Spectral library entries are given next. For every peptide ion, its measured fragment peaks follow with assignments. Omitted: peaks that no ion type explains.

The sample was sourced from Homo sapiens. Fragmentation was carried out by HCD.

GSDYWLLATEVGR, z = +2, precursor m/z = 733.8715
    136.076; 13 [imm Y]
    159.092; 3 [imm W]
    175.120; 6 [y(1)]
    232.141; 21 [y(2)]
    242.078; 6 [b(3)-H2O]
    260.089; 16 [b(3)]
    331.210; 16 [y(3)]
    350.152; 5 [internal-YW]
    395.158; 22 [a(4)]
    423.155; 8 [b(4)]
    460.253; 19 [y(4)]
    465.182; 5 [internal-DYW]
    561.301; 39 [y(5)]
    581.237; 19 [a(5)]
    609.234; 31 [b(5)]
    632.338; 83 [y(6)]
    694.327; 7 [a(6)]
    704.310; 5 [b(6)-H2O]
    722.318; 24 [b(6)]
    725.357; 5 [precursor-NH3++]
    745.423; 100 [y(7)]
    817.394; 5 [b(7)-H2O]
    835.399; 24 [b(7)]
    858.507; 80 [y(8)]
    1044.585; 30 [y(9)]
Probability correct: 99%

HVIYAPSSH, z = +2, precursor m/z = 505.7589
    110.072; 100 [imm H]
    136.076; 14 [imm Y]
    156.077; 54 [y(1)]
    209.140; 97 [a(2)]
    225.098; 14 [y(2)-H2O]
    237.135; 70 [b(2)]
    243.109; 25 [y(2)]
    332.208; 24 [b(3)-H2O]
    350.221; 14 [b(3)]
    427.194; 70 [y(4)]
    498.228; 25 [y(5)]
    584.319; 14 [b(5)]
    661.292; 13 [y(6)]
    774.377; 34 [y(7)]
    873.440; 12 [y(8)]
Probability correct: 99%